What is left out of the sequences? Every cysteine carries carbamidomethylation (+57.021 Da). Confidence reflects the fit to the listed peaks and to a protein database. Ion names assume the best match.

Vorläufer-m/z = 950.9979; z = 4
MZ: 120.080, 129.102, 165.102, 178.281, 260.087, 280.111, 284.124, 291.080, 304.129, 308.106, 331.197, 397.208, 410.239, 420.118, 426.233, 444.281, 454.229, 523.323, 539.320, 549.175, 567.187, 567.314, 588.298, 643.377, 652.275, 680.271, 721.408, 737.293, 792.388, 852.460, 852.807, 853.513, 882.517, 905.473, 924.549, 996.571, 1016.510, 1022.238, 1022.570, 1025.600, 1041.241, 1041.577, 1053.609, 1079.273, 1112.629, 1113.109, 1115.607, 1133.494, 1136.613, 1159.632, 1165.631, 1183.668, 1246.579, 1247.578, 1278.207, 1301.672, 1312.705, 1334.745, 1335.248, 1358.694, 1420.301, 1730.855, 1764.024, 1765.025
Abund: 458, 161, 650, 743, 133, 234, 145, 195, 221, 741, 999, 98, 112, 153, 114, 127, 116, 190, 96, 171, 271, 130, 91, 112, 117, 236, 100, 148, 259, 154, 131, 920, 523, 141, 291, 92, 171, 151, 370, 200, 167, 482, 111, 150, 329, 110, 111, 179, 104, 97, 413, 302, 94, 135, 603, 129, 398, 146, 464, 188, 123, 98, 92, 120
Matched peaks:
331.20 y(3)
444.28 y(4)
643.38 y(6)
853.51 y(8)
924.55 y(9)
1025.60 y(10)
1112.63 y(11)
1183.67 y(12)
1312.71 y(13)
1764.02 y(17)
882.52 y(17)^2
996.57 y(19)^2
1278.21 y(24)^2
1334.75 y(25)^2
1022.24 y(29)^3
1041.24 y(30)^3
308.11 b(2)
567.19 b(5)
680.27 b(6)
737.29 b(7)
1133.49 b(11)
1246.58 b(12)
129.10 y(1)-H2O
549.18 b(5)-H2O
280.11 a(2)
652.28 a(6)
260.09 SGD internal
284.12 GPE internal
397.21 LGPE internal
410.24 PLAQ internal
420.12 CSGD internal
426.23 QIPS internal
523.32 PLAQI internal
120.08 imm F
1022.57 y(29)^3 13C
1041.58 y(30)^3 13C
1247.58 b(12) 13C
1765.03 y(17) 13C
Peptide: FCSGDLGPEGILPDTHLLDPLLKEASTAPLAQIPSK (confidence 90%)
Modified residues: only the fixed ones
Formula: C170H274N42O54S
Calculated mass: 3799.9706 Da
Mass error: -2.1 ppm

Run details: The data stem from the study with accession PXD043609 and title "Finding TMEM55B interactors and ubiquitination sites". This sample is of Homo sapiens origin. Peptides were produced with trypsin as the protease. Precursors were fragmented using HCD; instrument: Orbitrap Fusion Lumos.